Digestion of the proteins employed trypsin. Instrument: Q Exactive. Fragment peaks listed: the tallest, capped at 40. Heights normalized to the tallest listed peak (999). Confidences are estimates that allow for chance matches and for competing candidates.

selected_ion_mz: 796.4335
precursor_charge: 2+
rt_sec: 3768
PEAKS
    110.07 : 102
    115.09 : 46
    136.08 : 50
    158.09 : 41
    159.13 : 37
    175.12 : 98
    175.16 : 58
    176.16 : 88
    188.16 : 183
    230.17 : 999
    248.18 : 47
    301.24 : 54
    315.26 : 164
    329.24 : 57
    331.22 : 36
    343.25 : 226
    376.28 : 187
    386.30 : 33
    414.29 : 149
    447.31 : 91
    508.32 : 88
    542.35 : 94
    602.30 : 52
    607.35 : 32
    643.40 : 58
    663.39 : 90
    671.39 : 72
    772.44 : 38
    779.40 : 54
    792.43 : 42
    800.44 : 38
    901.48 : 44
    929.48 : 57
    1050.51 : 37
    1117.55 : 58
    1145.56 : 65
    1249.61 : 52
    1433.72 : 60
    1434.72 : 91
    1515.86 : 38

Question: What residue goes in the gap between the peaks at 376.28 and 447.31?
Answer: The observed gap, 71.03, agrees with the residue mass of alanine (A), 71.04.

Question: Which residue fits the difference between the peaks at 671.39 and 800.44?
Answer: A gap of 129.05 fits glutamate (E), residue mass 129.04.

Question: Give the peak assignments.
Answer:
- y1, 376.28
- y2, 447.31
- y4, 663.39
- y5, 792.43
- y7, 1050.51
- y9, 1249.61
- b1, 343.25
- b2, 414.29
- b3, 542.35
- b4, 671.39
- b5, 800.44
- b6, 929.48
- b8, 1145.56
- a1, 315.26
- a2, 386.30
- a4, 643.40
- a5, 772.44
- a6, 901.48
- a8, 1117.55
- intact tag, 230.17

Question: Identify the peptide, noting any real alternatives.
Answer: (tmt)-LAQEEESEAK(tmt) (0.99)

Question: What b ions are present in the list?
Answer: b1, b2, b3, b4, b5, b6 and b8.

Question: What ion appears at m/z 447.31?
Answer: At m/z 447.31 the ion is y2, which denotes the last 2 residues (AK), charge 1+.

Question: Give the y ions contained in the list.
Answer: y1, y2, y4, y5, y7 and y9.

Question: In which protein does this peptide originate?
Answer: Pescadillo homolog (PES1, O00541), residues 524 to 533.